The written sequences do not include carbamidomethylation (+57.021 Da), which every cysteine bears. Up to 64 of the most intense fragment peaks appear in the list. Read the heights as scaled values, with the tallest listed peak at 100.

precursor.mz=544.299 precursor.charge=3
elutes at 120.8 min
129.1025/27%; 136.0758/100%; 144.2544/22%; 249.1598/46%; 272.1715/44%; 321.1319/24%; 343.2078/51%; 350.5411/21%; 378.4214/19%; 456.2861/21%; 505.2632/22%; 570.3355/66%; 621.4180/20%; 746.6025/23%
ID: YILDTVQEVNLAPR
Reliability: 0.90
Chemical formula: C73H119N19O23; Monoisotopic mass: 1629.8726 Da; Backbone bonds with an ion: 5 of 13; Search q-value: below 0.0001; Taxon: Leishmania tarentolae; Observed mass: 1629.875 Da; Order not shown by the fragments: Y1-D4, T5-V9, P13-R14
Peak identities:
* 136.0758 = imm Y
* 570.3355 = y5+
* 343.2078 = y3+
* 249.1598 = a2+
* 272.1715 = y2+
* 505.2632 = b4+
* 456.2861 = y4+

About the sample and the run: The study covers Leishmania tarentolae and Trypanosoma cruzi cruzi. Protein digestion was performed with trypsin. Instrument: Q Exactive.